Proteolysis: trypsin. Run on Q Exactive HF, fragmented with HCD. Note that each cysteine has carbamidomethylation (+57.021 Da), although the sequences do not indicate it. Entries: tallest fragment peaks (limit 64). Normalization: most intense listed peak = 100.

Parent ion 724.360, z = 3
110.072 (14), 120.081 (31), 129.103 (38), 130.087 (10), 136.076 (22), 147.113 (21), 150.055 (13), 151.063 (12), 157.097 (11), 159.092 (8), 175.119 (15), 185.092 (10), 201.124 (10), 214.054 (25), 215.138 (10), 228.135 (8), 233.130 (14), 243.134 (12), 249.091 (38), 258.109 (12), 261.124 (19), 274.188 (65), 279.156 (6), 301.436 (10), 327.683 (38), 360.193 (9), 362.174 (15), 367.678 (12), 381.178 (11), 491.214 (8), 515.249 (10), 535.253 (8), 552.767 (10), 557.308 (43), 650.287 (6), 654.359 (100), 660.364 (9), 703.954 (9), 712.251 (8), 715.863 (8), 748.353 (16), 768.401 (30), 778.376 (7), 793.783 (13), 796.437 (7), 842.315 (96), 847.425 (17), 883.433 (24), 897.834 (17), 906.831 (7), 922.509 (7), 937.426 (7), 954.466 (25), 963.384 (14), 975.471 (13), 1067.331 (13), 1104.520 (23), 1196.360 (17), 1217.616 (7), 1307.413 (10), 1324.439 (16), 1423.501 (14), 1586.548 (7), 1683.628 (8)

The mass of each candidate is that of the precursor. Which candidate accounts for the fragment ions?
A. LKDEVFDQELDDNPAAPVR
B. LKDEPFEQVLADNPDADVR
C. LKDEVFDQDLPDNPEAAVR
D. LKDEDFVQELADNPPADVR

It's D: LKDEDFVQELADNPPADVR. Matched b and y fragment ions: 8 for A, 2 for B, 4 for C and 15 for D.

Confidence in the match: very high
Fragment ions: imm. F = 120.081; y1 = 175.119; int. EL-28 = 215.138; int. VQ = 228.135; int. EL = 243.134; int. QE = 258.109; y2 = 274.188; y5^2+ = 279.156; y6^2+ = 327.683; int. DFV = 362.174; int. PPAD = 381.178; int. EDFV = 491.214; b9^2+ = 552.767; y5 = 557.308; y6 = 654.359; b6 = 748.353; y7 = 768.401; b7 = 847.425; y8 = 883.433; y9 = 954.466; b8 = 975.471; b9 = 1104.520; b10 = 1217.616